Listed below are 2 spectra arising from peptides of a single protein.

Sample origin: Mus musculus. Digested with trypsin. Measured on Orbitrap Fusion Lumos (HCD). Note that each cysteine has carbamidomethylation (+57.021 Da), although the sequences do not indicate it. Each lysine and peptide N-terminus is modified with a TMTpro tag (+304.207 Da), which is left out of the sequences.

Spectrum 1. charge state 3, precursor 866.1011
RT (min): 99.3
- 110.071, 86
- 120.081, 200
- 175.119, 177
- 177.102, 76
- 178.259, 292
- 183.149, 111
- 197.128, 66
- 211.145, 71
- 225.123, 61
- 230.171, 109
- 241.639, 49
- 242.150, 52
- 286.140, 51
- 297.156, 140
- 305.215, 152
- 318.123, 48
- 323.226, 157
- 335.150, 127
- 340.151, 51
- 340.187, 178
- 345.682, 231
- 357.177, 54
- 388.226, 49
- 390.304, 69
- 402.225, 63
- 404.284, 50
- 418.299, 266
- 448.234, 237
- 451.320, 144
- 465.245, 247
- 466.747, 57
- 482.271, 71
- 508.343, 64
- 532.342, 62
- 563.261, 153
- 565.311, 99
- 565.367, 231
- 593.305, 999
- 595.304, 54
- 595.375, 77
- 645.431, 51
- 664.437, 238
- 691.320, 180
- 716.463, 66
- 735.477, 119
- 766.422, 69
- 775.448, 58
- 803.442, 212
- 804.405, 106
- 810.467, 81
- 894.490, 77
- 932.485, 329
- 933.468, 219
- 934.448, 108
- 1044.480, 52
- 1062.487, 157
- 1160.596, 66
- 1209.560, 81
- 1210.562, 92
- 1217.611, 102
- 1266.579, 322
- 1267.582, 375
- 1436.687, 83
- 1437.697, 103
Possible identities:
1. CQPLELDGLGFEELQDLCR: strong
Assigned peaks: 120.081 (F immonium), 175.119 (y1), 183.149 (int. PL-CO), 211.145 (int. PL), 242.150 (int. LQ), 286.140 (int. LDG), 305.215 (intact tag), 318.123 (y2-NH3), 335.150 (y2), 340.187 (int. PLE), 357.177 (int. LQD), 448.234 (y3), 465.245 (b1), 563.261 (y4), 565.311 (a2), 593.305 (b2), 691.320 (y5), 775.448 (a4), 803.442 (b4), 804.405 (y6), 932.485 (b5), 1044.480 (y8-H2O), 1062.487 (y8), 1160.596 (b7), 1209.560 (y9), 1210.562 (y9 M+1), 1217.611 (b8), 1266.579 (y10), 1267.582 (y10 M+1), 1436.687 (y12), 1437.697 (y12 M+1)

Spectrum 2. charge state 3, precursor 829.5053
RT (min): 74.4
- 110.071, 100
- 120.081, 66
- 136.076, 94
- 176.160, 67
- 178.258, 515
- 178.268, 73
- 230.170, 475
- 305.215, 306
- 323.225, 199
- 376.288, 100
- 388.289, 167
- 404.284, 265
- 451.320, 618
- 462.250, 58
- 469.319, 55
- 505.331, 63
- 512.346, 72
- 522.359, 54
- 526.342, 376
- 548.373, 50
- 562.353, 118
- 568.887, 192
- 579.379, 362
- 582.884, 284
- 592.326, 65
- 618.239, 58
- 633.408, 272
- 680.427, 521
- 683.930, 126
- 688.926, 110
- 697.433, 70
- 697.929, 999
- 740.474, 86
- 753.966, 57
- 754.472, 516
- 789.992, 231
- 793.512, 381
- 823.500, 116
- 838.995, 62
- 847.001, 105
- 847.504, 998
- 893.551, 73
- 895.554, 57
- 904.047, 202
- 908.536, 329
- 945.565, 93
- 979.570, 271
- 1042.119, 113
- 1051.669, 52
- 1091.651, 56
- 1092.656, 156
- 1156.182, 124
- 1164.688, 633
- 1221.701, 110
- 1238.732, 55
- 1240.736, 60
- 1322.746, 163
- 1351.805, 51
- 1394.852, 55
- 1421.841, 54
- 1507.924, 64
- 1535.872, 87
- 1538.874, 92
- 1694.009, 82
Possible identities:
1. VTKNITEIADLTQK: very strong
Assigned peaks: 305.215 (intact tag), 376.288 (a1), 404.284 (b1), 451.320 (y1), 469.319 (b3^2), 505.331 (b2), 526.342 (b4^2), 562.353 (y2-NH3), 579.379 (y2), 582.884 (b5^2), 633.408 (b6^2), 680.427 (y3), 688.926 (b7-H2O^2), 697.929 (b7^2), 754.472 (b8^2), 789.992 (b9^2), 793.512 (y4), 823.500 (prec-H2O^3), 838.995 (b10-NH3^2), 847.504 (b10^2), 904.047 (b11^2), 908.536 (y5), 945.565 (b12-H2O^2), 979.570 (y6), 1042.119 (y13^2), 1051.669 (b4), 1092.656 (y7), 1221.701 (y8), 1322.746 (y9), 1394.852 (b7), 1507.924 (b8), 1694.009 (b10)

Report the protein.
Troponin I, cardiac muscle (Tnni3, P48787).

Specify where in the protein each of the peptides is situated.
CQPLELDGLGFEELQDLCR (81-99), VTKNITEIADLTQK (119-132).

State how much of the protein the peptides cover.
Sequence coverage is 16% (33 of 211 residues).